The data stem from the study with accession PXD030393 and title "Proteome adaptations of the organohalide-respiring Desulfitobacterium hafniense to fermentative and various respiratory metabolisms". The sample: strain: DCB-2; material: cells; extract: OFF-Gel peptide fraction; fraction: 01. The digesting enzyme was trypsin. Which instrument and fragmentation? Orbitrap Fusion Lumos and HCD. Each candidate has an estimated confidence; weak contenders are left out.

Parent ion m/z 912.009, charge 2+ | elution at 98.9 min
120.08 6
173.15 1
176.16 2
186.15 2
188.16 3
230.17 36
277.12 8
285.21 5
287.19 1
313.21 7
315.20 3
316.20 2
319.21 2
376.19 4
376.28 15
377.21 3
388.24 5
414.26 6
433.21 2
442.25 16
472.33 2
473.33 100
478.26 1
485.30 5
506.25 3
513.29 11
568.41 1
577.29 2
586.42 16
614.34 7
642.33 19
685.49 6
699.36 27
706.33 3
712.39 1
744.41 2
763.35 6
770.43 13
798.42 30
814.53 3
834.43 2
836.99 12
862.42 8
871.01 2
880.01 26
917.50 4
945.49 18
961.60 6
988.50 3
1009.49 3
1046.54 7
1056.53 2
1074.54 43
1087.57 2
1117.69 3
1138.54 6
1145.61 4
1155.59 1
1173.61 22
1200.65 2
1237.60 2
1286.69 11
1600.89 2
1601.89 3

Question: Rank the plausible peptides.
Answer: (tmt)-M(ox)EAEGVFEVLPK(tmt)
ID confidence: 99%

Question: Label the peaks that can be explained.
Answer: 120.08 -> imm F | 230.17 -> intact tag | 376.19 -> int VFE | 376.28 -> y1 | 377.21 -> b1 | 433.21 -> int EGVF | 442.25 -> b2-CH4SO | 473.33 -> y2 | 478.26 -> a2 | 506.25 -> b2 | 513.29 -> b3-CH4SO | 568.41 -> y3-H2O | 577.29 -> b3 | 586.42 -> y3 | 642.33 -> b4-CH4SO | 685.49 -> y4 | 699.36 -> b5-CH4SO | 706.33 -> b4 | 763.35 -> b5 | 798.42 -> b6-CH4SO | 814.53 -> y5 | 834.43 -> a6 | 862.42 -> b6 | 880.01 -> prec-CH4SO 2+ | 945.49 -> b7-CH4SO | 961.60 -> y6 | 1009.49 -> b7 | 1074.54 -> b8-CH4SO | 1117.69 -> y8 | 1138.54 -> b8 | 1173.61 -> b9-CH4SO | 1237.60 -> b9 | 1286.69 -> b10-CH4SO

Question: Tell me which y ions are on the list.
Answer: y1, y2, y3, y4, y5, y6 and y8.